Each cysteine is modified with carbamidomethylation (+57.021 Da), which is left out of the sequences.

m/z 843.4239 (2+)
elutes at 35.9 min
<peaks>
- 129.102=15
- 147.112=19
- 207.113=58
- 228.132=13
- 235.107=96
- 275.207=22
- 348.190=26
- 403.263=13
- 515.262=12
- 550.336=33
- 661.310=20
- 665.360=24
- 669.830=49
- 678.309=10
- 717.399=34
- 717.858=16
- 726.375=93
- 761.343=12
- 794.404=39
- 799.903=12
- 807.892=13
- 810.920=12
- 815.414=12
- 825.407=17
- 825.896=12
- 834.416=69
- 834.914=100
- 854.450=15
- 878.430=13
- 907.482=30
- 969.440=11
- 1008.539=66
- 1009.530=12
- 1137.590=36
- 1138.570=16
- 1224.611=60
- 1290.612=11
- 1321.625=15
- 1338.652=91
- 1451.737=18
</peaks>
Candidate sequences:
1) SFINSETIEDFQKK [very high]
Chemical formula: C75H116N18O26 | Bonds covered: 13 of 13 | Residues whose order the peaks leave open: none
Annotated peaks: 147.112 [y1]; 275.207 [y2]; 403.263 [y3]; 550.336 [y4]; 665.360 [y5]; 794.404 [y6]; 907.482 [y7]; 1008.539 [y8]; 1137.590 [y9]; 1224.611 [y10]; 1338.652 [y11]; 669.830 [y11 2+]; 1451.737 [y12]; 726.375 [y12 2+]; 799.903 [y13 2+]; 235.107 [b2]; 348.190 [b3]; 678.309 [b6]; 129.102 [y1-H2O]; 1321.625 [y11-NH3]; 661.310 [y11-NH3 2+]; 717.858 [y12-NH3 2+]; 761.343 [b7-H2O]; 207.113 [a2]; 834.416 [p-H2O 2+]; 834.914 [p-NH3 2+]; 228.132 [int(IN)]

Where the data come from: Sample conditions: run type: standard. The fragmentation method was HCD. The peptides are synthetic standards.